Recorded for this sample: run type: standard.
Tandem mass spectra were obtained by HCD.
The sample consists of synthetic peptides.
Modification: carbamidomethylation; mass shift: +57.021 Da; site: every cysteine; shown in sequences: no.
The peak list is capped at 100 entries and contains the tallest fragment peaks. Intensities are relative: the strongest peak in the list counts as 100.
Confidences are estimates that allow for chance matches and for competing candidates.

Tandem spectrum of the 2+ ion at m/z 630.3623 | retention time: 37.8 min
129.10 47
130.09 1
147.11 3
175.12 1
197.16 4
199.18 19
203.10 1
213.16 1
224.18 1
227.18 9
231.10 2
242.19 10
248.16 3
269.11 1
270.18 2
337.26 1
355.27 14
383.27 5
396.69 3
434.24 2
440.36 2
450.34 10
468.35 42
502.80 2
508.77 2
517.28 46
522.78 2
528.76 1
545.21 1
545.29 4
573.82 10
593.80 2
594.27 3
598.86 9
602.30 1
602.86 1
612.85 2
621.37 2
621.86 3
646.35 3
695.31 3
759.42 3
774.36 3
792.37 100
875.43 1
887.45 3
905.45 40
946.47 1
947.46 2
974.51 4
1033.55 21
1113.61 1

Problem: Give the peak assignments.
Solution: 147.11 -> y1+ | 248.16 -> y2+ | 434.24 -> y3+ | 594.27 -> y4+ | 695.31 -> y5+ | 792.37 -> y6+ | 396.69 -> y6++ | 905.45 -> y7+ | 1033.55 -> y8+ | 517.28 -> y8++ | 573.82 -> y9++ | 227.18 -> b2+ | 355.27 -> b3+ | 468.35 -> b4+ | 1113.61 -> b9+ | 129.10 -> y1-H2O+ | 130.09 -> y1-NH3+ | 774.36 -> y6-H2O+ | 887.45 -> y7-H2O+ | 508.77 -> y8-NH3++ | 337.26 -> b3-H2O+ | 450.34 -> b4-H2O+ | 199.18 -> a2+ | 440.36 -> a4+ | 621.86 -> prec-NH3++ | 242.19 -> int. LK | 545.21 -> int. PTCW

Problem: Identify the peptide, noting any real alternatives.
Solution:
  LLKLPTCWTK (99%)

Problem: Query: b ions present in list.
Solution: b2, b3, b4 and b9.